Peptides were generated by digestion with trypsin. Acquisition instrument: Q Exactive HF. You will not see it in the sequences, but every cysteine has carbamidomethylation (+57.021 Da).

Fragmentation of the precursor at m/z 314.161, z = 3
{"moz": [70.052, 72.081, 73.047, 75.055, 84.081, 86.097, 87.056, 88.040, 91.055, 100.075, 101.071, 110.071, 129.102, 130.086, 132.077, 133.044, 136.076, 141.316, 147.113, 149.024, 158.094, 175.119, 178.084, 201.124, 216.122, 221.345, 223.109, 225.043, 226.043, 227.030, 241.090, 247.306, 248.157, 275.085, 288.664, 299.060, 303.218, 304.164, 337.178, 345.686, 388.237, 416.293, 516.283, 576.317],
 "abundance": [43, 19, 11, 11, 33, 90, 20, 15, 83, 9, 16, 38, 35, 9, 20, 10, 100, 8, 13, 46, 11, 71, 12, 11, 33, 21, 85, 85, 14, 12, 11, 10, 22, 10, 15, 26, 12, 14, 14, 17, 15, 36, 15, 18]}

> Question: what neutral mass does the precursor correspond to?
939.461 Da; that is (m/z − 1.00728) times 3.

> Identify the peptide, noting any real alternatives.
SYNCLKR 0.99

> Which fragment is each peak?
- 136.076: imm. Y
- 86.097: imm. L/I
- 223.109: a2
- 175.119: y1
- 416.293: y3
- 84.081: imm. K-NH3
- 87.056: imm. N
- 576.317: y4
- 345.686: y5^2+
- 288.664: y4^2+
- 337.178: y5-NH3^2+
- 303.218: y2
- 158.094: y1-NH3

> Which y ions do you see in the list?
y1, y2, y3, y4 and y5.

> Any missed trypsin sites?
1, C-terminal to K6.

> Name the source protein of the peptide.
DNA-directed RNA polymerase subunit alpha (rpoA, Q04ML1, Streptococcus pneumoniae), residues 260 to 266.

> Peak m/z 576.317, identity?
m/z 576.317 = y4; the last 4 residues (CLKR), charge 1+.